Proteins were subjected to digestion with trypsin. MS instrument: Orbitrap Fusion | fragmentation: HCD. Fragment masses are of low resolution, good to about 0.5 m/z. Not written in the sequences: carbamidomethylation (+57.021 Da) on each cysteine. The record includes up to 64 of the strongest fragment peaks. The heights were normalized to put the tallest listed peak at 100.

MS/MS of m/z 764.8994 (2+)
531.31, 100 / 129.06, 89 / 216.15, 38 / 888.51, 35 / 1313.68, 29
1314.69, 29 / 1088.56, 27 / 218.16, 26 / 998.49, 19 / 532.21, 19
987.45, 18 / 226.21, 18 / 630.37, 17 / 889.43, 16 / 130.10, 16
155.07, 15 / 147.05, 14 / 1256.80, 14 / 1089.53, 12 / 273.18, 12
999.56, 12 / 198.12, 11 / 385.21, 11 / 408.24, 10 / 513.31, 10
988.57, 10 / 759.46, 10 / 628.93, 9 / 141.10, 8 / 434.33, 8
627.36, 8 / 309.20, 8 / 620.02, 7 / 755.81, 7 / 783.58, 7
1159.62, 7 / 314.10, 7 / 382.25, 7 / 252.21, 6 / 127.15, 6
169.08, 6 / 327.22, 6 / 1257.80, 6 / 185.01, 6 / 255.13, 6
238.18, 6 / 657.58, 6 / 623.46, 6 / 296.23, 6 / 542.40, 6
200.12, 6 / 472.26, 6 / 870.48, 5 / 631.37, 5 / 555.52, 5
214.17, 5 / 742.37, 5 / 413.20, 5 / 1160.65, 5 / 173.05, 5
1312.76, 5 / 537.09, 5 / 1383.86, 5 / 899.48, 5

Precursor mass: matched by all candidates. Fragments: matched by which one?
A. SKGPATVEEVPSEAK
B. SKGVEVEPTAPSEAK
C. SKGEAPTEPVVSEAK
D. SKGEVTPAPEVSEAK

Candidate A.

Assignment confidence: very high, 99%
Interpreted peaks: 129.06 = y1-H2O, 147.05 = y1, 198.12 = b2-H2O, 200.12 = y2-H2O, 216.15 = b2, 218.16 = y2, 255.13 = b3-H2O, 273.18 = b3, 413.20 = a5, 434.33 = y4, 513.31 = y5-H2O, 531.31 = y5, 532.21 = y5 isotope, 542.40 = b6, 623.46 = b7-H2O, 628.93 = y12++, 630.37 = y6, 631.37 = y6 isotope, 657.58 = y13++, 759.46 = y7, 870.48 = y8-H2O, 888.51 = y8, 889.43 = y8 isotope, 899.48 = b9, 987.45 = y9, 988.57 = y9 isotope, 998.49 = b10, 999.56 = b10 isotope, 1088.56 = y10, 1089.53 = y10 isotope, 1159.62 = y11, 1160.65 = y11 isotope, 1256.80 = y12, 1257.80 = y12 isotope, 1313.68 = y13, 1314.69 = y13 isotope